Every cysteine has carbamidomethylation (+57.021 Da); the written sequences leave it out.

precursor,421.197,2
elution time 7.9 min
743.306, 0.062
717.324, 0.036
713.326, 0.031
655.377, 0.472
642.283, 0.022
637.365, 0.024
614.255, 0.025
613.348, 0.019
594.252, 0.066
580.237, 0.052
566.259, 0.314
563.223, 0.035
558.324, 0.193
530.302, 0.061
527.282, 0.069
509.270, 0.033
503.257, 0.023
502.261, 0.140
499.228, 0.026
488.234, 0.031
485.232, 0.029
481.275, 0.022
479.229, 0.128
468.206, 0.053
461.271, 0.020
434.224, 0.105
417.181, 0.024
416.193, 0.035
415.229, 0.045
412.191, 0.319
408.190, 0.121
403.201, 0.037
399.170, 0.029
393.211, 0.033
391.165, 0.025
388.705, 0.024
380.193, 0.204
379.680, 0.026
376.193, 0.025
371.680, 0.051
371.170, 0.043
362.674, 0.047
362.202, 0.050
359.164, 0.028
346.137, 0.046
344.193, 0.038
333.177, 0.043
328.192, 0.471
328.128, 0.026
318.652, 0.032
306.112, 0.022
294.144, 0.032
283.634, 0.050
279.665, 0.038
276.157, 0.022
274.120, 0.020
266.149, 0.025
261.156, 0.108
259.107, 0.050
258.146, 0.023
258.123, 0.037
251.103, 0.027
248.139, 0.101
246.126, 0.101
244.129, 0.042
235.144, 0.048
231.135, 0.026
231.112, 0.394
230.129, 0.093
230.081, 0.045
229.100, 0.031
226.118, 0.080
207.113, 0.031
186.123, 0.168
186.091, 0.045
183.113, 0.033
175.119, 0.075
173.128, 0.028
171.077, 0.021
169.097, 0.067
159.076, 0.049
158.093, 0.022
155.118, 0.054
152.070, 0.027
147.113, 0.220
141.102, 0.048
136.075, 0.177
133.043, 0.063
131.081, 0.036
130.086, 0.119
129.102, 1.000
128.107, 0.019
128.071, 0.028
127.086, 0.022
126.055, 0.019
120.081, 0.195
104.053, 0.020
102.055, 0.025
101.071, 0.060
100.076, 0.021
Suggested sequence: QFSAM[+15.9949]NK (confidence 0.99)
Molecular formula: C35H56N10O12S; Bonds covered: 6 of 6; Precursor neutral mass: 840.379 Da
Ions assigned:
129.102: y1-H2O
412.191: parent-H2O++
566.259: y5
147.113: y1
120.081: immonium F
502.261: y5-CH4SO
479.229: y4
408.190: y3
130.086: y1-NH3
261.156: y2
248.139: a2
101.071: a1
259.107: b2-NH3
283.634: y5++
346.137: b3-NH3
415.229: y4-CH4SO
244.129: y2-NH3
344.193: y3-CH4SO
258.123: b2-H2O
416.193: b4-H2O
563.223: b5-H2O
713.326: y6
391.165: y3-NH3
417.181: b4-NH3
306.112: int SAM[+15.9949]
104.053: immonium M

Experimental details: The sample derives from Marchantia polymorpha. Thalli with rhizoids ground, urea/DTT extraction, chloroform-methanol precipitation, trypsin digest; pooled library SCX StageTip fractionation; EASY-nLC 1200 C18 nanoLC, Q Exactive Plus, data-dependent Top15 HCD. The sample: run type: fraction series; material: thallus with rhizoids; pooled conditions: Tak-1, Tak-2, Mpfer-1, Mpmri-1; extract: strong cation exchange fractionation; fraction: SCX fraction 5. The protease here was trypsin. Instrument and fragmentation method: Q Exactive Plus, HCD.